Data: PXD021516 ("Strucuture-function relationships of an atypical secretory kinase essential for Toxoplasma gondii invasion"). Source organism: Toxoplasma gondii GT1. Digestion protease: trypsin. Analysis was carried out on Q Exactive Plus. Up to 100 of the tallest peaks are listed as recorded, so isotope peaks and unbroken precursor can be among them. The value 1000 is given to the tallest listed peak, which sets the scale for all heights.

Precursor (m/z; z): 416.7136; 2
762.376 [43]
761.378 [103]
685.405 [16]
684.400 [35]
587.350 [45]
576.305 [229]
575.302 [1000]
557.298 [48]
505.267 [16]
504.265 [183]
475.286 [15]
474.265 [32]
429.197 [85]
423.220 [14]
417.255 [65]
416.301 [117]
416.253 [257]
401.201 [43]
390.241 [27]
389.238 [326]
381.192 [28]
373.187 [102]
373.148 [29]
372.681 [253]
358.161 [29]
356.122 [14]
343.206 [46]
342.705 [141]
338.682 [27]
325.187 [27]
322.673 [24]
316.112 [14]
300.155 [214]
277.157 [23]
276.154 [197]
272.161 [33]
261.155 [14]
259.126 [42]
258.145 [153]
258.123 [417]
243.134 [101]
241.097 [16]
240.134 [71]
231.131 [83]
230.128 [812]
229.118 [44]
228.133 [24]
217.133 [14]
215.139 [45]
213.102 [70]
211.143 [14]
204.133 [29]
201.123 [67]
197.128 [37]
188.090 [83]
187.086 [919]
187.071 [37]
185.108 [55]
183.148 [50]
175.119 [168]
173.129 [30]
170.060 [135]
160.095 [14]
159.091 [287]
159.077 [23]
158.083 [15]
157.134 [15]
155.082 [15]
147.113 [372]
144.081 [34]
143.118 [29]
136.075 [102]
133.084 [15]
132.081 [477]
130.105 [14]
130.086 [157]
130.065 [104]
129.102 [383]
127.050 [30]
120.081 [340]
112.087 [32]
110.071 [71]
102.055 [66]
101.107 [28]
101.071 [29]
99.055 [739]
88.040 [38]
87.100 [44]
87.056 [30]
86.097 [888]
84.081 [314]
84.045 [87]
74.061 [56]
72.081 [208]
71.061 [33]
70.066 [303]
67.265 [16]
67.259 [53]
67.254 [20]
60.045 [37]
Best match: AWADLEK [99%]
PTMs: none
Formula: C38H57N9O12
Monoisotopic mass: 831.4127 Da
Cleavages seen: 6 of 6
Precursor neutral mass: 831.413 Da
Residues whose order the peaks leave open: none
Marked peaks: [(147.113, "y1"), (276.154, "y2"), (389.238, "y3"), (504.265, "y4"), (575.302, "y5"), (761.378, "y6"), (381.192, "y6^2"), (258.123, "b2"), (129.102, "y1-H2O"), (130.086, "y1-NH3"), (258.145, "y2-H2O"), (372.681, "y6-NH3^2"), (230.128, "a2"), (159.077, "int AD-CO"), (187.071, "int AD"), (201.123, "int DL-CO"), (215.139, "int LE-CO"), (229.118, "int DL"), (243.134, "int LE"), (300.155, "int ADL"), (358.161, "int DLE"), (373.148, "int WAD"), (429.197, "int ADLE"), (84.045, "Imm-E-H2O"), (84.081, "Imm-K-NH3"), (86.097, "Imm-L/I"), (88.040, "Imm-D"), (101.107, "Imm-K"), (102.055, "Imm-E"), (159.091, "Imm-W"), (87.100, "Imm-L/I isotope"), (130.105, "y1-H2O isotope"), (160.095, "Imm-W isotope"), (231.131, "a2 isotope"), (259.126, "b2 isotope"), (277.157, "y2 isotope"), (390.241, "y3 isotope"), (505.267, "y4 isotope"), (576.305, "y5 isotope"), (762.376, "y6 isotope")]